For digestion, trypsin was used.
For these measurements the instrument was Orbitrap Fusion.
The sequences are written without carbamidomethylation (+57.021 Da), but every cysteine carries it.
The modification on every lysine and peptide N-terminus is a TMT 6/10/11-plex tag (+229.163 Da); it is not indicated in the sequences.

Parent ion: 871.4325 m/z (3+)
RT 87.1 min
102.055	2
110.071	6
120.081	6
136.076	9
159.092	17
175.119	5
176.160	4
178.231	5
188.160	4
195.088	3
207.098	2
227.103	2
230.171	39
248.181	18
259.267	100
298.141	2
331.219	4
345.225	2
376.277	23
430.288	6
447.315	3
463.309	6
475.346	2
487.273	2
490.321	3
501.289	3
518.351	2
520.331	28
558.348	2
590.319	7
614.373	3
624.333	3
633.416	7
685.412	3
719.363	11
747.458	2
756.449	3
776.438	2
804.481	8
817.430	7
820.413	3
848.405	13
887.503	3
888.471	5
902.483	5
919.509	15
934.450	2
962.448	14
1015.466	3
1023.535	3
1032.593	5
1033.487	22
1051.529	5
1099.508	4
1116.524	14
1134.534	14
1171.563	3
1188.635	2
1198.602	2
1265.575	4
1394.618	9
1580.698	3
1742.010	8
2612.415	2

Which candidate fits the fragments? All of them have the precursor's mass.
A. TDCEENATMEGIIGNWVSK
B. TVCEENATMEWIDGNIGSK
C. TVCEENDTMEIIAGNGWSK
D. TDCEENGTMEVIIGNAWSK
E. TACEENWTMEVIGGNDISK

TVCEENATMEWIDGNIGSK, choice B. In terms of matched b and y ions, the counts are 6 for A, 19 for B, 8 for C, 3 for D and 6 for E.

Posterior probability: 0.99
Fragment matches: 376.277 [y(1)]; 463.309 [y(2)]; 520.331 [y(3)]; 633.416 [y(4)]; 747.458 [y(5)]; 804.481 [y(6)]; 919.509 [y(7)]; 1032.593 [y(8)]; 331.219 [b(1)]; 430.288 [b(2)]; 590.319 [b(3)]; 719.363 [b(4)]; 848.405 [b(5)]; 962.448 [b(6)]; 1033.487 [b(7)]; 1134.534 [b(8)]; 1265.575 [b(9)]; 1394.618 [b(10)]; 1580.698 [b(11)]; 902.483 [y(7)-NH3]; 1015.466 [b(7)-H2O]; 1116.524 [b(8)-H2O]; 820.413 [a(5)]; 934.450 [a(6)]; 102.055 [imm. E]; 159.092 [imm. W]; 230.171 [cleaved tag]